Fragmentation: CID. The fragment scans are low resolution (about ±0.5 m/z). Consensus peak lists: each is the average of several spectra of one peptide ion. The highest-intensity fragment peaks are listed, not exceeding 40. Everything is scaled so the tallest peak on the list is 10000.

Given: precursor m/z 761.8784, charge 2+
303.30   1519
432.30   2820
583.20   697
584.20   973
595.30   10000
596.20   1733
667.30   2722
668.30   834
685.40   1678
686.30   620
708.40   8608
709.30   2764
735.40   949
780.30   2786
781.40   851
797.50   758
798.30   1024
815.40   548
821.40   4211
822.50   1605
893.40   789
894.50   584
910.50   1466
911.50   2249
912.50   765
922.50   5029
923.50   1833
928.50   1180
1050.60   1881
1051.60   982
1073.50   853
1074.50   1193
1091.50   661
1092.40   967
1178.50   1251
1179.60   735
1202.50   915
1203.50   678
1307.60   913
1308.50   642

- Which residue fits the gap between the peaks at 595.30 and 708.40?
  The separation is 113.10, consistent with leucine or isoleucine (L/I) at residue mass 113.08.

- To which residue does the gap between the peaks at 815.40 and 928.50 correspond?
  The gap comes to 113.10. The residue that fits is leucine or isoleucine (L/I), residue mass 113.08.

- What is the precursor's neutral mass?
  With 1.00728 as the proton mass, (m/z − 1.00728) × 2 = 1521.742 Da.

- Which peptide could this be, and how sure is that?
  QSEQQTLLYEQR
Match probability: 0.99
Other candidates: none close

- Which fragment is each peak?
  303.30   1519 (y(2))
432.30   2820 (y(3))
583.20   697 (b(5)-H2O)
584.20   973 (b(5)-NH3)
595.30   10000 (y(4))
596.20   1733 (y(4) isotope)
667.30   2722 (unknown)
668.30   834 (unknown)
685.40   1678 (b(6)-NH3)
686.30   620 (b(6)-NH3 isotope)
708.40   8608 (y(5))
709.30   2764 (y(5) isotope)
735.40   949 (unknown)
780.30   2786 (unknown)
781.40   851 (unknown)
797.50   758 (b(7)-H2O)
798.30   1024 (b(7)-NH3)
815.40   548 (b(7))
821.40   4211 (y(6))
822.50   1605 (y(6) isotope)
893.40   789 (unknown)
894.50   584 (unknown)
910.50   1466 (b(8)-H2O)
911.50   2249 (b(8)-NH3)
912.50   765 (b(8)-NH3 isotope)
922.50   5029 (y(7))
923.50   1833 (y(7) isotope)
928.50   1180 (b(8))
1050.60   1881 (y(8))
1051.60   982 (y(8) isotope)
1073.50   853 (b(9)-H2O)
1074.50   1193 (b(9)-NH3)
1091.50   661 (b(9))
1092.40   967 (unknown)
1178.50   1251 (y(9))
1179.60   735 (y(9) isotope)
1202.50   915 (b(10)-H2O)
1203.50   678 (unknown)
1307.60   913 (y(10))
1308.50   642 (y(10) isotope)

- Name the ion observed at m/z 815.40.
  What appears at m/z 815.40 is b(7), namely the first 7 residues (QSEQQTL), charge 1+.

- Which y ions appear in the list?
  y2, y3, y4, y5, y6, y7, y8, y9 and y10.

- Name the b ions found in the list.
  b7, b8 and b9.